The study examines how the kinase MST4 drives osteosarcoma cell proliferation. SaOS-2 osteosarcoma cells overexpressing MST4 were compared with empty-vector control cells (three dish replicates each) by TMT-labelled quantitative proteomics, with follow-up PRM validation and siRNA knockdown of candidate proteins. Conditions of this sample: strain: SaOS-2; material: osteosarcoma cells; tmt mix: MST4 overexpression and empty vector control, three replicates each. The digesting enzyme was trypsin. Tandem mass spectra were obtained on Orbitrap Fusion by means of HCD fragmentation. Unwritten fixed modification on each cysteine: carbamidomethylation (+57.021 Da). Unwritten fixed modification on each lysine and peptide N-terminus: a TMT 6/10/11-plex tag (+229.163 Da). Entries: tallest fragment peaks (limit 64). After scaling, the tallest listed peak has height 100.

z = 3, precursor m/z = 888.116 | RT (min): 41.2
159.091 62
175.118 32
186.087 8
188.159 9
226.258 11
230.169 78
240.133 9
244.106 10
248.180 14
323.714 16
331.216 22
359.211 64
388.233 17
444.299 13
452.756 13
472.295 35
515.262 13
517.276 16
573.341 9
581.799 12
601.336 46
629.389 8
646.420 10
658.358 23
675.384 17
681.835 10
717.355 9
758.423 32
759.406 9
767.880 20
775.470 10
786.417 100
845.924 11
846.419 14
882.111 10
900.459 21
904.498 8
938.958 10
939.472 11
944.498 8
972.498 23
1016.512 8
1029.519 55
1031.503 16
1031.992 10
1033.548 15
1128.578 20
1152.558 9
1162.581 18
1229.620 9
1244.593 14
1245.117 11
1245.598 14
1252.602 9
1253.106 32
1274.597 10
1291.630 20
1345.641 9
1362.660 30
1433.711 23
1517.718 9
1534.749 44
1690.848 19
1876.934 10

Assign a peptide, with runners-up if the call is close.
EIEGQWGVTAAEEEEENKR
Assignment confidence: 99%

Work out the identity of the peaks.
b5: 786.42
cleaved tag: 230.17
b1: 359.21
immonium W: 159.09
b7: 1029.52
b3: 601.34
y11: 1534.75
b2: 472.30
y4-NH3: 758.42
y1: 175.12
y9: 1362.66
y10: 1433.71
b4: 658.36
b6: 972.50
a1: 331.22
b8: 1128.58
y11(2+): 767.88
y8: 1291.63
y13: 1690.85
y7: 1162.58
y4(2+): 388.23
y16(2+): 1031.50
y6(2+): 517.28
y3(2+): 323.71
y6: 1033.55
y13(2+) 13C: 846.42
b18(2+): 1244.59
a2: 444.30
y5(2+): 452.76
y7(2+): 581.80
y13(2+): 845.92
y8-NH3: 1274.60
internal WG: 244.11
y14(2+): 938.96
prec-H2O(3+): 882.11
y4: 775.47
y14: 1876.93
y3: 646.42
y9(2+): 681.84
b9: 1229.62
y18(2+): 1152.56
y10(2+): 717.36
y9-NH3: 1345.64
y11-NH3: 1517.72
a3: 573.34
y5: 904.50
internal GQ: 186.09
y3-NH3: 629.39
y6-NH3: 1016.51
a6: 944.50

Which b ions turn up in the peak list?
b1, b2, b3, b4, b5, b6, b7, b8, b9 and b18.

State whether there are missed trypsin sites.
Missed sites: 1, after K18.